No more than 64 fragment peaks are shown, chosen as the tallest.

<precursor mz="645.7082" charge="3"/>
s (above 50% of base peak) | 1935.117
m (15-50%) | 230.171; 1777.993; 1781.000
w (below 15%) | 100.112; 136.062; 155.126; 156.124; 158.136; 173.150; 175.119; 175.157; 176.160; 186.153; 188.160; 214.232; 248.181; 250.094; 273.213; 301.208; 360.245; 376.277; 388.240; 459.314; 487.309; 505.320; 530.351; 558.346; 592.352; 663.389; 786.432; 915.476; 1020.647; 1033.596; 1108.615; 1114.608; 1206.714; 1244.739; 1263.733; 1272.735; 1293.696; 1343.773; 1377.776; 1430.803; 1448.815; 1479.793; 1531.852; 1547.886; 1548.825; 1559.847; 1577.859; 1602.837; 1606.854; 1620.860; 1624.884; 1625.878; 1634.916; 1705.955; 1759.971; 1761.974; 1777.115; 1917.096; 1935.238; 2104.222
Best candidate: [+229.1629]-ASVANGGEK[+229.1629]ASEK[+229.1629] [0.99]
Molecular formula: C74[13C]12H146N19[15N]3O27
Theoretical neutral mass: 1934.1041 Da
Precursor neutral mass: 1934.103 Da
Ions assigned:
ion	m/z
y1	376.28
y2	505.32
y3	592.35
y4	663.39
y5	1020.65
y7	1206.71
y8	1263.73
y9	1377.78
y10	1448.82
y11	1547.89
y12	1634.92
b1	301.21
b2	388.24
b3	487.31
b4	558.35
b7	786.43
b8	915.48
b9	1272.74
b10	1343.77
b11	1430.80
b12	1559.85
a1	273.21
a2	360.25
a3	459.31
a4	530.35
a9	1244.74
a12	1531.85
precursor	1935.12
cleaved tag	230.17

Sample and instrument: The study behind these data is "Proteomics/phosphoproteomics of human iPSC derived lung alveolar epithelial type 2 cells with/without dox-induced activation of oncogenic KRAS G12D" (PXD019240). Derived from Homo sapiens. Recorded for this sample: strain: iPSC line with NKX2-1 GFP and SFTPC tdTomato reporters; material: iPSC-derived alveolar epithelial type 2 cells; genotype: doxycycline-inducible KRAS G12D in AAVS1; extract: whole proteome; tmt mix: doxycycline vs vehicle. Protein digestion was performed with trypsin. The mass spectrometer used for acquisition was Q Exactive HF-X. Fragment peaks have been charge-reduced to 1+ wherever their charge could be determined.